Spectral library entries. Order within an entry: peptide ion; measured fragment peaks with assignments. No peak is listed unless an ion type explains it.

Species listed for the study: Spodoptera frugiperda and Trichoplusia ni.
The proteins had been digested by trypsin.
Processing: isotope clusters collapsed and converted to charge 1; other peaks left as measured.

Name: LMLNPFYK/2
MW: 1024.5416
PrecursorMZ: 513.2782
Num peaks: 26
120.081 2 F immonium
129.102 3 y1-H2O
130.087 1 y1-NH3
147.113 5 y1
200.140 2 internal-LN-CO
212.103 1 internal-NP
217.137 81 a2
228.135 7 internal-LN
245.131 35 b2
292.166 2 y2-H2O
310.176 21 y2
325.189 3 internal-LNP
358.216 2 b3
359.172 9 internal-MLN
408.191 9 internal-PFY
444.262 3 a4
457.243 5 y3
472.257 6 b4
522.235 2 internal-NPFY
536.287 2 y4-H2O
554.298 85 y4
651.320 6 y5-NH3
668.340 29 y5
764.397 1 y6-NH3
781.425 100 y6
912.466 52 y7
Assignment confidence: high, 99%